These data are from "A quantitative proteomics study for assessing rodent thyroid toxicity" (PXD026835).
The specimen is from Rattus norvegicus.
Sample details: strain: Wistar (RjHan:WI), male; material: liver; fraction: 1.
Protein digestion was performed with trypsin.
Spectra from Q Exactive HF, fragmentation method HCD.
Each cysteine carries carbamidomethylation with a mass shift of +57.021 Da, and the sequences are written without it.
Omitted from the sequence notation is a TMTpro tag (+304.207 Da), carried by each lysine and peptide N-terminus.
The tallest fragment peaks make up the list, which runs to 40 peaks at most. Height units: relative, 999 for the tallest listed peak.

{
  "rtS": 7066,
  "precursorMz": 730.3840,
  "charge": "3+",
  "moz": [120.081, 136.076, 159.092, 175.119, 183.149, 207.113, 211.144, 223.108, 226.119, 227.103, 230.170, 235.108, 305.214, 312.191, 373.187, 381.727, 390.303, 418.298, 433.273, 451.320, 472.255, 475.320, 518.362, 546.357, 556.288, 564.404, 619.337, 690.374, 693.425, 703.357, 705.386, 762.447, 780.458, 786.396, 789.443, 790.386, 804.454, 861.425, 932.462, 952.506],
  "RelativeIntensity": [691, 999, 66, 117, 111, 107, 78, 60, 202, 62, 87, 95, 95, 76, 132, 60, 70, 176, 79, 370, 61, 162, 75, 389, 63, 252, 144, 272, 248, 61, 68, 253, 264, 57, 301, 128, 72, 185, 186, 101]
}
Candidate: IGAFSYGSGLAASFFSFR (confidence 0.99)
Modifications: only the fixed ones
Chemical formula: C98[13C]7H150N22[15N]2O27
Mass error: +1.1 ppm
Matched intensity: 62%
Bonds covered: 11 of 17
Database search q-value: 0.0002
Protein match: Hydroxymethylglutaryl-CoA synthase, mitochondrial (Hmgcs2, P22791)
Species: Rattus norvegicus
Precursor neutral mass: 2188.130 Da
Peak assignments: 136.076 is imm Y, 120.081 is imm F, 546.357 is b3, 780.458 is b5, 762.447 is b5-H2O, 693.425 is b4, 932.462 is y8, 861.425 is y7, 418.298 is b1, 475.320 is b2, 790.386 is y6, 175.119 is y1, 207.113 is internal-FS-CO, 235.108 is internal-FS, 305.214 is cleaved tag, 518.362 is a3, 390.303 is a1, 556.288 is y4, 703.357 is y5